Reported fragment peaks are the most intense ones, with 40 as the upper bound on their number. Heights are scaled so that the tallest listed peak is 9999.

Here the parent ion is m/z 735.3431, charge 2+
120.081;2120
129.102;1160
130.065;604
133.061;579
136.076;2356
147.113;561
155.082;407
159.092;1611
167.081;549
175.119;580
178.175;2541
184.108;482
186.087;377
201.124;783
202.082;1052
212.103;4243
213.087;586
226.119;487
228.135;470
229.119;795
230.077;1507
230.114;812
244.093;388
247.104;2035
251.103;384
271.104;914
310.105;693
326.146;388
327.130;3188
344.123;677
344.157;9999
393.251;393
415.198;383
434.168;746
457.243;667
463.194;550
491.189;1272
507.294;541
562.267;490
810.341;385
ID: NSSYFVEWIPNN
Certainty: probable
Chemical formula: C68H92N16O21; Theoretical neutral mass: 1468.6623 Da; Error: +6.4 ppm; Share of listed intensity explained: 72%; Backbone bonds with an ion: 5 of 11; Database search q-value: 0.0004; Precursor neutral mass: 1468.672 Da; Specificity: one end was not made by the enzyme
Fragment annotation:
120.081;2120 = Imm-F
129.102;1160 = n/a
130.065;604 = n/a
133.061;579 = y1
136.076;2356 = Imm-Y
147.113;561 = n/a
155.082;407 = n/a
159.092;1611 = Imm-W
167.081;549 = n/a
175.119;580 = n/a
178.175;2541 = n/a
184.108;482 = PN-CO internal
186.087;377 = n/a
201.124;783 = VE-CO internal
202.082;1052 = b2
212.103;4243 = PN internal
213.087;586 = n/a
226.119;487 = n/a
228.135;470 = n/a
229.119;795 = VE internal
230.077;1507 = y2-NH3
230.114;812 = n/a
244.093;388 = n/a
247.104;2035 = y2
251.103;384 = SY internal
271.104;914 = b3-H2O
310.105;693 = n/a
326.146;388 = y3-H2O
327.130;3188 = y3-NH3
344.123;677 = n/a
344.157;9999 = y3
393.251;393 = n/a
415.198;383 = VEW internal
434.168;746 = b4-H2O
457.243;667 = y4
463.194;550 = n/a
491.189;1272 = n/a
507.294;541 = n/a
562.267;490 = FVEW internal
810.341;385 = b7-NH3

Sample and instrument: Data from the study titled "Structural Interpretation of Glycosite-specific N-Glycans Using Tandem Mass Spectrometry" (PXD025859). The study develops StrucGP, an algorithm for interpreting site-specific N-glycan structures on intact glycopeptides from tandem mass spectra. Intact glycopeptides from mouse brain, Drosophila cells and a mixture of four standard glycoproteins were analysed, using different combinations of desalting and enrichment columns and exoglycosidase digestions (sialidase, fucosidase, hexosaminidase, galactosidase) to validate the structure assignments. Experimental condition: organism: Mus musculus; material: brain; treatment: hexosaminidase. Digestion: trypsin. The instrument was Orbitrap Fusion Lumos, and the fragmentation method was HCD.